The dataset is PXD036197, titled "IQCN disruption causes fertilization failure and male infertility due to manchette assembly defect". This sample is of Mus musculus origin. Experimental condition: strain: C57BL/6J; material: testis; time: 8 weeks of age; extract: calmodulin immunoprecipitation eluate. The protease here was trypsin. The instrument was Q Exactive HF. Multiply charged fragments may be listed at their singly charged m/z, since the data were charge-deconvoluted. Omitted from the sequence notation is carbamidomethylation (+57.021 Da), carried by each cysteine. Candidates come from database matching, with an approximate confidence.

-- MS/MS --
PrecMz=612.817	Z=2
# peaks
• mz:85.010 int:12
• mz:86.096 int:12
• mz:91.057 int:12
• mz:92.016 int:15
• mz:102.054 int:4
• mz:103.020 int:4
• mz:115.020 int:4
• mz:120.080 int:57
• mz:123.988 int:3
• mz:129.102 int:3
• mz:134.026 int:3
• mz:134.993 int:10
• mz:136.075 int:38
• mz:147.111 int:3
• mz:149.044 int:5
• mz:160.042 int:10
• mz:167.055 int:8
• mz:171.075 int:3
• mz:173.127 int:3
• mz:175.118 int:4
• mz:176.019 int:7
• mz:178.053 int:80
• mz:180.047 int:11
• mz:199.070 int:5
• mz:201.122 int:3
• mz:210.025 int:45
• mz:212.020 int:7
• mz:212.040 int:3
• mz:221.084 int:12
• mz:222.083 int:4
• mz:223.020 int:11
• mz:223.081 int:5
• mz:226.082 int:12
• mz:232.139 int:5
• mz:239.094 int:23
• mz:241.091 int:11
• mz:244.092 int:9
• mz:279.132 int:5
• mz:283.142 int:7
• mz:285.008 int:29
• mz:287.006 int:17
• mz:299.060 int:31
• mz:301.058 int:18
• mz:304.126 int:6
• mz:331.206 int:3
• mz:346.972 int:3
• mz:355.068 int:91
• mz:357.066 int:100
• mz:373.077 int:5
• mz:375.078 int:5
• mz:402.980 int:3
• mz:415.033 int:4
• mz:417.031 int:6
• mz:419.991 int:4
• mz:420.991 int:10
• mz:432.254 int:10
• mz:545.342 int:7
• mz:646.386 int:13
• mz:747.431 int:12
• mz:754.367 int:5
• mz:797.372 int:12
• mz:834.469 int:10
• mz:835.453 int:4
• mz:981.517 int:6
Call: ENFSTTLTVGR
Posterior probability: 95%
PTMs: none; Share of listed intensity explained: 18%; Cleavages seen: 9 of 10; From protein: Centrosomal protein of 72 kDa (Cep72, Q9D3R3); Location: 160-170; Neutral mass: 1223.619 Da; Stretches of unproven order: E1-N2
Marked peaks: imm L/I (86.10) | a1 (102.05) | imm F (120.08) | y1 (175.12) | b2-H2O (226.08) | y2 (232.14) | b2 (244.09) | y3 (331.21) | y4 (432.25) | y5 (545.34) | y6 (646.39) | y7 (747.43) | y8 (834.47)